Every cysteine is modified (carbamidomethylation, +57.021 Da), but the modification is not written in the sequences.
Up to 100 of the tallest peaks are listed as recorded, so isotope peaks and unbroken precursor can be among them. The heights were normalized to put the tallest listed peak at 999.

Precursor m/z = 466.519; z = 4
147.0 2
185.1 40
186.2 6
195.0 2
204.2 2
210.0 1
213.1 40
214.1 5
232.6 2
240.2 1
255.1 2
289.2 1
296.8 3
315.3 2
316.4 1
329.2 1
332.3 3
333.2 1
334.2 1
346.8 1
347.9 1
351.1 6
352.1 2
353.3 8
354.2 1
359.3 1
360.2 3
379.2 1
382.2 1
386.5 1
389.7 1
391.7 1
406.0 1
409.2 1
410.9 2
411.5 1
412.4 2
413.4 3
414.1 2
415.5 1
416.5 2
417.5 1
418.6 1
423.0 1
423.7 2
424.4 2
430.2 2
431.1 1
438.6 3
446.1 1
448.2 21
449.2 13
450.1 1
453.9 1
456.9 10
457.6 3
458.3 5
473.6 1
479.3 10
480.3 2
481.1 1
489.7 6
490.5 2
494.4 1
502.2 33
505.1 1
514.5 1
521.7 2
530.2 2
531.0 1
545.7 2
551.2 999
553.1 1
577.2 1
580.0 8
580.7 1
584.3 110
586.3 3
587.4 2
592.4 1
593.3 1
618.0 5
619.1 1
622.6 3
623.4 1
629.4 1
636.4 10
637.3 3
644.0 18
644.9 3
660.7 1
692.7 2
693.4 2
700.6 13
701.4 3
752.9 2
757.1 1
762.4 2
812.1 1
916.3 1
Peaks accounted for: 502.2 y(13)+++ | 551.2 y(14)+++ +F | 584.3 y(15)+++ +V | 213.1 b(2) +IV | 185.1 a(2)
Candidates, best first:
1. IVFIRPGMEDLIFGKK	90%
Modifications: none
Matched intensity: 82%
Bonds covered: 3 of 15
Protein: Large ribosomal subunit protein bL28c (CHLRE_06g265800v5, A8HWS8)
Residues: 163-178
Organism: Chlamydomonas reinhardtii
Order taken from the database: I4-K16

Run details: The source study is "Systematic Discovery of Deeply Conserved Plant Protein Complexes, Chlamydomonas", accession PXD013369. The sample was obtained from Chlamydomonas reinhardtii. The sample: run type: fraction series; strain: UTEX 2337 (cell wall-less); material: whole cells; extract: nuclear extract (CelLytic PN kit); method: size exclusion fractionation (BioSep-SEC-s4000), Orbitrap Fusion; fraction: 14. Protease for the digest: trypsin. MS2 resolution: low (0.5 m/z tolerance).